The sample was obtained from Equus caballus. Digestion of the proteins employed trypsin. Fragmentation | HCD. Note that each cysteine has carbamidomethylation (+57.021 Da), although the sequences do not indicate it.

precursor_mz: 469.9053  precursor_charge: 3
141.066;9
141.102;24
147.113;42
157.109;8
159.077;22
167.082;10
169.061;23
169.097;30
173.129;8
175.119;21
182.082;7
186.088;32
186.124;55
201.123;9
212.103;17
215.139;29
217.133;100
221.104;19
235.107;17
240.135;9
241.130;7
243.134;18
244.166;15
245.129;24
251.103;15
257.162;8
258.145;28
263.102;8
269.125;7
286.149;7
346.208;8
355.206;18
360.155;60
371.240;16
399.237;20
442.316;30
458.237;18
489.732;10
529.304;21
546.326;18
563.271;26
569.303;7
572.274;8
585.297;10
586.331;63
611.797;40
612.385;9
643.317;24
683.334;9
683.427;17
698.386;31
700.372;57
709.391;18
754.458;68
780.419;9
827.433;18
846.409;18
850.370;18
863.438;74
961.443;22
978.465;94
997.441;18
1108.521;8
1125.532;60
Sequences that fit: {"GKPFDYNGPREK": "near certain"}
Modified residues: none
Formula: C63H94N18O19
Backbone bonds with an ion: 8 of 11
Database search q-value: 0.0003
Source protein: Protein disulfide-isomerase (PDIA4, F6WGL8)
Organism: Equus caballus
Measured neutral mass: 1406.694 Da
Ion assignments:
147.113	y1
529.304	y4
586.331	y5
700.372	y6
863.438	y7
978.465	y8
489.732	y8^2
1125.532	y9
563.271	y9^2
611.797	y10^2
186.124	b2
258.145	y2-H2O
569.303	y5-NH3
846.409	y7-NH3
961.443	y8-NH3
169.097	b2-NH3
217.133	int(PF-CO)
235.107	int(FD-CO)
245.129	int(PF)
263.102	int(FD)
269.125	int(NGP)
286.149	int(RE)
360.155	int(PFD)